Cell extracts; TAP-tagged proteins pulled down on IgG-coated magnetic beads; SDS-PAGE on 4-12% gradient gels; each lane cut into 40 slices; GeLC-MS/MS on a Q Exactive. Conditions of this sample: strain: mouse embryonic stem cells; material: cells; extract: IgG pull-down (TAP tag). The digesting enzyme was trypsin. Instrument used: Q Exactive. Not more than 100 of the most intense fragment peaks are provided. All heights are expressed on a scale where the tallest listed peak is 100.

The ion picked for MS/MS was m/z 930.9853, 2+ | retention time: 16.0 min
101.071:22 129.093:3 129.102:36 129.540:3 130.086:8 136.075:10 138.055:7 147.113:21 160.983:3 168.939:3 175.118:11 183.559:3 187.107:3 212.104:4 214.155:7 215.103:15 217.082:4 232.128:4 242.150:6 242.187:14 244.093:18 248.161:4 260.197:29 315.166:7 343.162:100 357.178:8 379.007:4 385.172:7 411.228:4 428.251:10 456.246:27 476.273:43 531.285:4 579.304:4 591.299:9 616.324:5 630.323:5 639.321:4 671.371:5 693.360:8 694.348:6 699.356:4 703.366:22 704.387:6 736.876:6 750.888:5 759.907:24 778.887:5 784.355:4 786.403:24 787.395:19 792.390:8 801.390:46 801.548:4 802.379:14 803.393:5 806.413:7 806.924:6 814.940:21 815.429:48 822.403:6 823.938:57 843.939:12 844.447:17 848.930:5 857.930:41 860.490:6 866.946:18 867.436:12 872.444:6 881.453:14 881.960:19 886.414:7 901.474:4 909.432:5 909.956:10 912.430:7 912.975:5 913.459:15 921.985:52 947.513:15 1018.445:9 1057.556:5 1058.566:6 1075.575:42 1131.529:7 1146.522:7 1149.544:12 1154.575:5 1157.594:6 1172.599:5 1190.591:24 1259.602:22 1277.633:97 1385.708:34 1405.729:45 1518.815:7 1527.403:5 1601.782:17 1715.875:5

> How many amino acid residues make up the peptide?
A total of 16 residues.

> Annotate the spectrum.
y1 +K at 147.113, y2 +L at 260.197, y4 +SE at 476.273, y5 +D at 591.299, y6 +L at 704.387, y7 +R at 860.490, y8 +S at 947.513, y9 +Q at 1075.575, y10 +D at 1190.591, y11 +S at 1277.633, y11++ at 639.321, y12 +K at 1405.729, y12++ at 703.366, y13 +L at 1518.815, y13++ at 759.907, y14++ +Q at 823.938, y15++ +D at 881.453, b2 +VD at 215.103, b3 +Q at 343.162, b4 +L at 456.246, b6 +KS at 671.371, b7 +D at 786.403, b10 +QSR at 1157.594, b10++ at 579.304, b12 +LD at 1385.708, b12++ at 693.360, b13++ +S at 736.876, b14 +E at 1601.782, b14++ at 801.390, b15++ +L at 857.930, y1-H2O at 129.102, y1-NH3 at 130.086, y2-H2O at 242.187, y9-H2O at 1057.556, y10-H2O at 1172.599, y11-H2O++ at 630.323, y14-H2O++ at 814.940, y14-NH3++ at 815.429, y15-H2O++ at 872.444, b14-H2O++ at 792.390, b15-H2O++ at 848.930, a2 at 187.107, a3 at 315.166, a4 at 428.251, parent-H2O++ at 921.985, internal QL-CO at 214.155, internal SE at 217.082, internal QL at 242.150, internal DQ at 244.093, internal DQL at 357.178, imm Q at 101.071, y15++ 13C at 881.960, y9-H2O 13C at 1058.566

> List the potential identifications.
VDQLKSDQSRLDSELK
Confidence in the match: 99%

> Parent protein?
Keratin, type II cytoskeletal 1 (KRT1, P04264, Homo sapiens), residues 242 to 257.

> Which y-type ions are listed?
y1, y2, y4, y5, y6, y7, y8, y9, y10, y11, y12, y13, y14 and y15.

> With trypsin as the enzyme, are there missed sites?
2, on the C-terminal side of K5 and R10.